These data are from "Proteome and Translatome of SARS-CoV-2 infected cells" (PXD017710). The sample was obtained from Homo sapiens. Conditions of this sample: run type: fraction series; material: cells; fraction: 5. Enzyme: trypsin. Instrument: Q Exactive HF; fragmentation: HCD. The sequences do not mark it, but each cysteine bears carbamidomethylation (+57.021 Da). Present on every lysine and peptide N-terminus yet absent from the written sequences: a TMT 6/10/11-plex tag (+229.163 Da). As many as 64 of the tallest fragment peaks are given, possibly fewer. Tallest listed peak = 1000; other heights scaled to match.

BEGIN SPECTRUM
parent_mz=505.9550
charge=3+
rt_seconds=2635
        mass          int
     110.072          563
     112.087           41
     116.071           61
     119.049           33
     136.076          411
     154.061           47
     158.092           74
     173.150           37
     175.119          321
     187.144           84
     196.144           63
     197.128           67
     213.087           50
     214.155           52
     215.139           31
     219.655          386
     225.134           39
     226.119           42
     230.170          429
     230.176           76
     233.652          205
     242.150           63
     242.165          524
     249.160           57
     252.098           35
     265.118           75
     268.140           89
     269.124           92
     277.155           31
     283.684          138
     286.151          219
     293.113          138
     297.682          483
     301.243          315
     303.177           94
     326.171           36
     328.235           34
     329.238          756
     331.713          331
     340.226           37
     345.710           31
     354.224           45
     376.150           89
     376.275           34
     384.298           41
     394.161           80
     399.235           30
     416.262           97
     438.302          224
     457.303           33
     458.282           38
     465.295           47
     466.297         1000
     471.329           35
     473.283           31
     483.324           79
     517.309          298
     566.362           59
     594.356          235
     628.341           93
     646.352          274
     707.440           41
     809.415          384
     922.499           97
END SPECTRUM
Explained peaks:
110.072: H immonium
112.087: R-NH3 immonium
136.076: Y immonium
158.092: y1-NH3
175.119: y1
187.144: int TI-CO
197.128: int TI-H2O
214.155: int QL-CO
215.139: int TI
230.170: tag ion
233.652: b2++
242.150: int QL
249.160: int LY-CO
265.118: int YE-CO
277.155: int LY
286.151: y2-NH3
293.113: int YE
297.682: b3++
301.243: a1
303.177: y2
329.238: b1
345.710: b4-NH3++
354.224: b4++
376.150: int YET-H2O
394.161: int YET
399.235: y3-NH3
416.262: y3
438.302: a2
466.297: b2
517.309: y4
566.362: a3
594.356: b3
628.341: y5-H2O
646.352: y5
707.440: b4
809.415: y6
922.499: y7
Hits:
#1 VHQLYETIQR (0.99)
PTMs: only the fixed ones
Chemical formula: C65[13C]4H111N18[15N]O19
Calculated monoisotopic mass: 1514.8408 Da
Precursor mass error: +1.6 ppm
Bond coverage: 9 of 9
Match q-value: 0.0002
Organism: Homo sapiens
Neutral mass: 1514.843 Da
Residues whose order the peaks leave open: none